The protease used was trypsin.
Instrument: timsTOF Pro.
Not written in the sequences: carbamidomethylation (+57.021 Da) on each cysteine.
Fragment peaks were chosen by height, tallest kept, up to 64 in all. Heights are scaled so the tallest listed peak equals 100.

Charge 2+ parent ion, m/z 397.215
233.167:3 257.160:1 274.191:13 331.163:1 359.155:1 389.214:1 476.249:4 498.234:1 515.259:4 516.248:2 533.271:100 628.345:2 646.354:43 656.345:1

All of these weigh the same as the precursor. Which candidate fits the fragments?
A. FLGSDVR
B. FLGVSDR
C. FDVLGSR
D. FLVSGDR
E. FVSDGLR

A, which is FLGSDVR. Matching b and y ions: 5 for A, 3 for B, 1 for C, 2 for D and 1 for E.

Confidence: confident, 99%
Marked peaks:
- a2, 233.167
- y2-NH3, 257.160
- y2, 274.191
- internal GSDV, 359.155
- y3, 389.214
- y4, 476.249
- y5-H2O, 515.259
- y5-NH3, 516.248
- y5, 533.271
- y6-H2O, 628.345
- y6, 646.354